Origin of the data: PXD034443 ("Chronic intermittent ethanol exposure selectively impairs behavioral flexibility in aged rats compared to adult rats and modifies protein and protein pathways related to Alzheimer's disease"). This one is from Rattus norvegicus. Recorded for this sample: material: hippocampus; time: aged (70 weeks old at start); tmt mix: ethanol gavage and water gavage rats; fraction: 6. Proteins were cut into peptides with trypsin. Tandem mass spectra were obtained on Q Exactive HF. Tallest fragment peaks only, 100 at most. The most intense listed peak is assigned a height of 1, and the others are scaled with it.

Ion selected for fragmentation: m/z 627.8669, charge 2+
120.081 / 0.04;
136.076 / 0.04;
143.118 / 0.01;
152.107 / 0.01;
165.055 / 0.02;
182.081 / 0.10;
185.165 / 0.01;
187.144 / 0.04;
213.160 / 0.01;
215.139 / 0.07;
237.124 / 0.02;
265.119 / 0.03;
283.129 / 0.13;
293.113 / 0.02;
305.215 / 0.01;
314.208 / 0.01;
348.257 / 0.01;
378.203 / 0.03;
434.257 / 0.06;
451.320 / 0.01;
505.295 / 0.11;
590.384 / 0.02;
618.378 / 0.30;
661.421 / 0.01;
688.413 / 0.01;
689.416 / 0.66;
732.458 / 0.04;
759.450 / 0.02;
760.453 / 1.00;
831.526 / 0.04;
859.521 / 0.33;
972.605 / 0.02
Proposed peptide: [+304.2071]-EALAAVLTY
Match probability: 0.99
Competing matches: n/a
PTMs: a TMTpro tag on the N-terminus
Molecular formula: C52[13C]7H96N10[15N]2O17
Monoisotopic mass: 1253.7192 Da
Explained intensity: 95%
Precursor neutral mass: 1253.719 Da
Residues whose order the peaks leave open: none
Fragment matches:
136.076 → imm Y
182.081 → y1
185.165 → int VL-CO
187.144 → int LT-CO
213.160 → int VL
215.139 → int LT
265.119 → y2-H2O
283.129 → y2
305.215 → tag ion
314.208 → int VLT
378.203 → y3-H2O
434.257 → b1
505.295 → b2
590.384 → a3
618.378 → b3
661.421 → a4
689.416 → b4
732.458 → a5
760.453 → b5
831.526 → a6
859.521 → b6
972.605 → b7